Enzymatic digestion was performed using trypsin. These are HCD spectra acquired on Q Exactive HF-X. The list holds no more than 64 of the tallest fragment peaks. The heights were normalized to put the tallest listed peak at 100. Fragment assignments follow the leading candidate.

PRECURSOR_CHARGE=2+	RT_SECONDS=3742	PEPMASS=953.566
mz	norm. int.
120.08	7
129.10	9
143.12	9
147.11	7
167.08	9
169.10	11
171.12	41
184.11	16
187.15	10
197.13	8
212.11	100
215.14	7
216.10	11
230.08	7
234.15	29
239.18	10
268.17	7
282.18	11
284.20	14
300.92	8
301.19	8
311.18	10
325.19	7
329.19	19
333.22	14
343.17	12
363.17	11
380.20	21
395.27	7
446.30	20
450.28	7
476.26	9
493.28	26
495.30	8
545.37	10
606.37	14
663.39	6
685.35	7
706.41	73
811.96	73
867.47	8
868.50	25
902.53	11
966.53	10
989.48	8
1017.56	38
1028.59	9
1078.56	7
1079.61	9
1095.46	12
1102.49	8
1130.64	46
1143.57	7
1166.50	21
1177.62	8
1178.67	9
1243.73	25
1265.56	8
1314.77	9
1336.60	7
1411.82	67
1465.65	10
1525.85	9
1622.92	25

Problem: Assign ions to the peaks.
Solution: {"147.11": "y1 +K", "234.15": "y2 +S", "333.22": "y3 +V", "446.30": "y4 +L", "545.37": "y5 +V", "902.53": "y8 +EEV", "1017.56": "y9 +D", "1130.64": "y10 +I", "1243.73": "y11 +L", "1314.77": "y12 +A", "1411.82": "y13 +P", "706.41": "y13++", "1622.92": "y15 +PN", "811.96": "y15++", "868.50": "y16++ +L", "171.12": "b2 +VA", "284.20": "b3 +L", "495.30": "b5 +PN", "663.39": "b7 +PA", "129.10": "y1-H2O", "143.12": "a2", "169.10": "internal PA", "184.11": "internal PN-CO", "212.11": "internal PN", "282.18": "internal ALP", "325.19": "internal LPN", "380.20": "internal PNPA", "395.27": "internal PALI", "493.28": "internal PNPAL", "606.37": "internal PNPALI"}

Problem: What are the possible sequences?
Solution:
#1 VALPNPALIDEEVVLVSK, probability 0.99

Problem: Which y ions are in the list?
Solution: y1, y2, y3, y4, y5, y8, y9, y10, y11, y12, y13, y15 and y16.

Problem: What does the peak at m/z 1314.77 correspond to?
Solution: The peak at m/z 1314.77 is the ion y12, which here means the last 12 residues (ALIDEEVVLVSK), charge 1+.

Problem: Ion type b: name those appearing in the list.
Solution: b2, b3, b5 and b7.